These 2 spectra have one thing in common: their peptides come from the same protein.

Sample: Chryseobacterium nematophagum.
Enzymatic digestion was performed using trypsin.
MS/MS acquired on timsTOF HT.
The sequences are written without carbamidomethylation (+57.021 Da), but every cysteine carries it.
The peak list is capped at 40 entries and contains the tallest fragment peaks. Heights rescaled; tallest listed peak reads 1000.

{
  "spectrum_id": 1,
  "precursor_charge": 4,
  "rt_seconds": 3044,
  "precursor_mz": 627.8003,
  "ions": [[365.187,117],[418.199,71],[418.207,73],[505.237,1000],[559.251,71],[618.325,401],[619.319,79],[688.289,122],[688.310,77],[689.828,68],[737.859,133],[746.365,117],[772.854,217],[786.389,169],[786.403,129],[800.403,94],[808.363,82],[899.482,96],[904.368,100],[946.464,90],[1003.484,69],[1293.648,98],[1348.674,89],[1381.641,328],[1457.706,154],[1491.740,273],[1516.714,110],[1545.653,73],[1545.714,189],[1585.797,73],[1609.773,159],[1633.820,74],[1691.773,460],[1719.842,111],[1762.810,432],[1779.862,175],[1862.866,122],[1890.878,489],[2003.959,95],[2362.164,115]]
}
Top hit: KWDEETDIINHYFAQISENR [0.99]
Peak identities: 418.207 = y3, 505.237 = y4, 618.325 = y5, 689.828 = y11++, 1491.740 = y12, 1719.842 = y14, 559.251 = b4, 688.289 = b5, 904.368 = b7, 1381.641 = b11, 772.854 = b12++, 1691.773 = b13, 1762.810 = b14, 1890.878 = b15, 2003.959 = b16, 365.187 = y6-NH3++, 800.403 = y7-NH3, 946.464 = y8-H2O, 737.859 = y12-NH3++, 1862.866 = a15

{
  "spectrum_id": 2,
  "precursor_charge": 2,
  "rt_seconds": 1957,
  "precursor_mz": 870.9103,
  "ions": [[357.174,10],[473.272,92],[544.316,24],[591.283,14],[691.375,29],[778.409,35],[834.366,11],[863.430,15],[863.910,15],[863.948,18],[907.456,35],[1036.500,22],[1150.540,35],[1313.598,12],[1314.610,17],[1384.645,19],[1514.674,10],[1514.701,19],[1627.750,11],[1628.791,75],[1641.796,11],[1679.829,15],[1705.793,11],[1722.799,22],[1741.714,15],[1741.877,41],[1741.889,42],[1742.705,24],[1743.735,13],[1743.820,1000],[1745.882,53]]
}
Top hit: NIEAYNEESFAPQTK [0.99]
Peak identities: 473.272 = y4, 544.316 = y5, 691.375 = y6, 778.409 = y7, 907.456 = y8, 1036.500 = y9, 1150.540 = y10, 1313.598 = y11, 1384.645 = y12, 357.174 = b3, 591.283 = b5, 834.366 = b7, 1314.610 = y11 iso1

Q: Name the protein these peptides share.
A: Damage-inducible protein DinB (D1632_06835, A0A3M7LCU8).

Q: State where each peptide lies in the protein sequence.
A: NIEAYNEESFAPQTK (73-87), KWDEETDIINHYFAQISENR (93-112).

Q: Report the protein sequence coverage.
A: Coverage: 35 of 163 residues, 21%.